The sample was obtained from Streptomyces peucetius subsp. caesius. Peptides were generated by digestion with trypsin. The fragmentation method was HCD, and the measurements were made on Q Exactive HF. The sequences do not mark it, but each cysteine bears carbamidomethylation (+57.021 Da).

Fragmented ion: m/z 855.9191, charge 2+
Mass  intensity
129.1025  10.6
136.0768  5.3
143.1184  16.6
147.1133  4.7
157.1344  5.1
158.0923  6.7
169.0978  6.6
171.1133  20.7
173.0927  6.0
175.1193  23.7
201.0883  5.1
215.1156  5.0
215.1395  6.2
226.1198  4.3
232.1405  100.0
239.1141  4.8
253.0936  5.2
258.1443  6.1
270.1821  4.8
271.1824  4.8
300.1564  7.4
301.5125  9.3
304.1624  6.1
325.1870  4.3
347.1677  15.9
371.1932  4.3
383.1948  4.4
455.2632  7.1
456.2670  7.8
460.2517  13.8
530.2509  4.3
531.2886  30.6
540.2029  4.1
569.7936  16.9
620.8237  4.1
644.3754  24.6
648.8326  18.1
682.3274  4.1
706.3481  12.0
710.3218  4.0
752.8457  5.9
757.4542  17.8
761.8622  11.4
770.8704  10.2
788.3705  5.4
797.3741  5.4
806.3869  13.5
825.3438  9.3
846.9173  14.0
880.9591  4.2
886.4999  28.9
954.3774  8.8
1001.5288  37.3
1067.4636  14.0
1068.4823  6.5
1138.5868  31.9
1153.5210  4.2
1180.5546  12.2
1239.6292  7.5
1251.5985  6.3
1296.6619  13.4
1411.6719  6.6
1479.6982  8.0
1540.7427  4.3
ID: VAEDGTHDELLALDGR
Posterior probability: 99%
Molecular formula: C71H115N21O28
Theoretical neutral mass: 1709.8220 Da
Mass error: +0.9 ppm
Intensity explained: 81%
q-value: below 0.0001
Neutral mass: 1709.824 Da
Ion assignments: a2 = 143.1184, y1-NH3 = 158.0923, b2 = 171.1133, AE-CO internal = 173.0927, y1 = 175.1193, AE internal = 201.0883, y2-NH3 = 215.1156, y2 = 232.1405, TH internal = 239.1141, HD internal = 253.0936, b3 = 300.1564, y3 = 347.1677, y4 = 460.2517, y5 = 531.2886, y10(2+) = 569.7936, y6 = 644.3754, y12(2+) = 648.8326, y13(2+) = 706.3481, b7 = 710.3218, y7 = 757.4542, y14-H2O(2+) = 761.8622, y14(2+) = 770.8704, y15-H2O(2+) = 797.3741, y15(2+) = 806.3869, b8 = 825.3438, precursor-H2O(2+) = 846.9173, y8 = 886.4999, b9 = 954.3774, y9 = 1001.5288, b10 = 1067.4636, y10 = 1138.5868, b11 = 1180.5546, y11 = 1239.6292, b12 = 1251.5985, y12 = 1296.6619, y13 = 1411.6719, b14 = 1479.6982, y14 = 1540.7427